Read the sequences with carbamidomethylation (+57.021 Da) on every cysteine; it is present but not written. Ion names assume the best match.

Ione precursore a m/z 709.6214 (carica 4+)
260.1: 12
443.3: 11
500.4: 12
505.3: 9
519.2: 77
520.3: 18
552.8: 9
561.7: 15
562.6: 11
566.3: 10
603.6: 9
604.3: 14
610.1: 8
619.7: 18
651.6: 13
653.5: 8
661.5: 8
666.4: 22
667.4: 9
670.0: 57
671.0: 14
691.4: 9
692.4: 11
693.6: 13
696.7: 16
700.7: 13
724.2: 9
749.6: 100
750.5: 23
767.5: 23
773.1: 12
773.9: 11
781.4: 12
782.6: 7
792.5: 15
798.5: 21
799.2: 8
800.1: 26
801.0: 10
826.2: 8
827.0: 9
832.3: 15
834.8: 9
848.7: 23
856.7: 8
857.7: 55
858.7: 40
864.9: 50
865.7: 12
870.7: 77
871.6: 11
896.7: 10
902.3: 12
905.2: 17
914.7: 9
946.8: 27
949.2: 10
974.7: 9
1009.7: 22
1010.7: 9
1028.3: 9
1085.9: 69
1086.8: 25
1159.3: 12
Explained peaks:
mz,ion
519.2,y4
666.4,y5 +F
781.4,y6 +D
651.6,y10²⁺
749.6,y12²⁺ +PV
800.1,y13²⁺ +T
857.7,y14²⁺ +D
610.1,y15³⁺ +L
870.7,y22³⁺
443.3,b4
653.5,b6 +PI
896.7,b8 +KN(deam)
1009.7,b9 +L
619.7,b11²⁺ +LD
670.0,b12²⁺ +T
946.8,b17²⁺
1085.9,b19²⁺ +YD
1159.3,b20²⁺ +F
832.3,b15²⁺ or y21³⁺
1028.3,y17²⁺ or b18²⁺
520.3,y4 13C
667.4,y5 13C
782.6,y6 13C
1010.7,b9 13C
Peptide candidates:
1) LLDTPIKN(deam)LLDTPVKTQYDFPSCR (prob. 0.90)
Mods: deamidation on N8; Formula: C127H203N31O40S; Error: +1.4 ppm; Bond coverage: 13 of 23; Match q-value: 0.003; Protein match: Methylcytosine dioxygenase TET2 (TET2, Q6N021); Residues the ladder does not order: D3-T4, P5-I6, K7-N8, P13-V14, K15-Q17, P21-R24

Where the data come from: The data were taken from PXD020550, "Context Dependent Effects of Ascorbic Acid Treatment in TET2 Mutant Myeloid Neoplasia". Origin (species): Homo sapiens. TET2 band excised from SDS-PAGE gel, destained, in-gel digested; LC-MS/MS on LTQ Orbitrap Elite; searched in Proteome Discoverer for lysine acetylation, label-free quantification of peptide peak areas. The peptides result from digestion with trypsin. Instrument = LTQ Orbitrap Elite; fragmentation = CID. Fragment m/z values are accurate only to about 0.5.